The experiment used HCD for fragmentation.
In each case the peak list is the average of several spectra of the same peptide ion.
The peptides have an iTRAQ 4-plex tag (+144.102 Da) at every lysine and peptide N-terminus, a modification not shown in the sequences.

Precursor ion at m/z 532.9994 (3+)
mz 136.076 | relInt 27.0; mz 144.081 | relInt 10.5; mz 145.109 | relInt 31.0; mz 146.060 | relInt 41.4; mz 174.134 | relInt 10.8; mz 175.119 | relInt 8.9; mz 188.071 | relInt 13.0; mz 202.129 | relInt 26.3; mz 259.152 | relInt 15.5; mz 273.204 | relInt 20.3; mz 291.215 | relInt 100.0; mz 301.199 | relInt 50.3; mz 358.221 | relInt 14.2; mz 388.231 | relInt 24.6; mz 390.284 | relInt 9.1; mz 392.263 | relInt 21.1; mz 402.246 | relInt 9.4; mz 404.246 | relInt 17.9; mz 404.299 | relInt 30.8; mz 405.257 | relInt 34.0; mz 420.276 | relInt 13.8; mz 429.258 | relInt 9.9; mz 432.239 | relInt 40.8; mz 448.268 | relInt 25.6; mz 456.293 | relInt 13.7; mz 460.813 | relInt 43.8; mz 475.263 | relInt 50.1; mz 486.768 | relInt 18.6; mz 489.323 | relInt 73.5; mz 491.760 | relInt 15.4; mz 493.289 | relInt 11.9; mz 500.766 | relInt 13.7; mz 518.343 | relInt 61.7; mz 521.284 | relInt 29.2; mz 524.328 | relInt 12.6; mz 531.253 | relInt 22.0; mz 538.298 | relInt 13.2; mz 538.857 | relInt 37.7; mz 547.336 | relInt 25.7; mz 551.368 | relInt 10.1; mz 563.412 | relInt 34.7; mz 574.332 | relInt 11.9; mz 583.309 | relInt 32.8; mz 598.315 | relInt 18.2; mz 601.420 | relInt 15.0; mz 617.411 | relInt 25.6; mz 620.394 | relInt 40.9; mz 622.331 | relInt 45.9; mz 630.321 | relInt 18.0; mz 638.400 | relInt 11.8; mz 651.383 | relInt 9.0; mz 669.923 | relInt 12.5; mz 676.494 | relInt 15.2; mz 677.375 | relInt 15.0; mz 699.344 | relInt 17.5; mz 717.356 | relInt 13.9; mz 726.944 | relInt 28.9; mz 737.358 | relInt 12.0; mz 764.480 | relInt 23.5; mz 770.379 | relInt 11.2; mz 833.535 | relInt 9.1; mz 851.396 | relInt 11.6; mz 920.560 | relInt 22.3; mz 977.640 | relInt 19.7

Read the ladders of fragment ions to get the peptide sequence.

The precursor ion at m/z 532.9994 carries charge 3+, so its neutral mass is 1595.976 Da.

y ladder from the C-terminus, baseline water + proton = 19.018:
y1 291.215: +272.197 = K(+144.10)
y2 563.412: +272.197 = K(+144.10)
y3 676.494: +113.082 = L/I
y 977.640: +301.146 = a gap of unknown composition
MH+ - last y ion: 619.34 = a gap of unknown composition

b series, read from the N-terminus, beginning at a proton (1.007):
b1 259.152: +258.145 = N with the terminal +144.10
b2 358.221: +99.069 = V
b3 521.284: +163.063 = Y
b 677.375: +156.091 = a gap, perhaps R, or G + V

The complement of y 977.640 lies 99.07 from b 521.284: V
The complement of y 977.640 lies 57.02 from b 677.375: G
The complement of y 676.494 lies 244.12 from b 677.375: a gap, perhaps F + P, or L/I + M

Reading, N- to C-terminus: NVYVG{244.12}LKK (unresolved stretches are given as masses). I and L are not distinguished.

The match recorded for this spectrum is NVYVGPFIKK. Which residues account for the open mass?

Gap 244.12 -> PF (244.121)
Total: 1595.976 Da calculated, 1595.976 Da from the precursor.

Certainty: 99%
Ions assigned:
- y1, 291.215
- y6^2, 489.323
- y5^2, 460.813
- y8^2, 620.394
- y7^2, 538.857
- y2, 563.412
- whole tag, 145.109
- b3, 521.284
- imm. Y, 136.076
- y1-H2O, 273.204
- y6, 977.640
- b1, 259.152
- y3, 676.494
- b5, 677.375
- b2, 358.221
- y9^2, 669.923
- a3, 493.289